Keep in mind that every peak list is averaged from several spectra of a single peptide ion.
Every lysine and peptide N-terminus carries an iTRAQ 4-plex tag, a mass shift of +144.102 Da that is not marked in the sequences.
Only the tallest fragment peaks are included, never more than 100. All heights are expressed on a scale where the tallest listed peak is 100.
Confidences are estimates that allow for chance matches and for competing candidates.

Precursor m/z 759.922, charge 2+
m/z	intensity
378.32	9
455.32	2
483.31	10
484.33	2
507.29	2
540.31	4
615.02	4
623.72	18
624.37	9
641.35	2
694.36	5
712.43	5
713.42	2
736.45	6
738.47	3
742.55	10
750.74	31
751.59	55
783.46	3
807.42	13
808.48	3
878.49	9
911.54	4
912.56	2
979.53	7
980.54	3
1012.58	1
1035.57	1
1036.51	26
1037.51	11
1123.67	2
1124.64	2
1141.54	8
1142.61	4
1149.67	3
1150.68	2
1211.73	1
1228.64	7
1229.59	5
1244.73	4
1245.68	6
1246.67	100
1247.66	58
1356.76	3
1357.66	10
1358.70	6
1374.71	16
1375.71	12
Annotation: 378.32 -> y2 +SK | 507.29 -> y3 +E | 736.45 -> y5 +QT | 807.42 -> y6 +A | 878.49 -> y7 +A | 979.53 -> y8 +T | 1036.51 -> y9 +G | 1149.67 -> y10 +I | 1246.67 -> y11 +P | 623.72 -> y11²⁺ | 483.31 -> b3 +QPI | 540.31 -> b4 +G | 641.35 -> b5 +T | 712.43 -> b6 +A | 783.46 -> b7 +A | 911.54 -> b8 +Q | 1012.58 -> b9 +T | 1141.54 -> b10 +E | 624.37 -> b5-NH3 | 694.36 -> b6-H2O | 1123.67 -> b10-H2O | 1124.64 -> b10-NH3 | 455.32 -> a3 | 750.74 -> precursor-H2O²⁺ | 484.33 -> b3+i | 713.42 -> b6+i | 808.48 -> y6+i | 912.56 -> b8+i | 980.54 -> y8+i | 1037.51 -> y9+i | 1142.61 -> b10+i | 1150.68 -> y10+i | 1247.66 -> y11+i
Best match: QPIGTAAQTESK 99%
Formula: C59[13C]6H111N17[15N]2O22
Explained intensity: 72%
Organism: Arabidopsis thaliana
Order not shown by the fragments: S11-K12

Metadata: Material from Arabidopsis thaliana was analysed. Fragmentation was done with CID. MS2 resolution: low (0.5 m/z tolerance).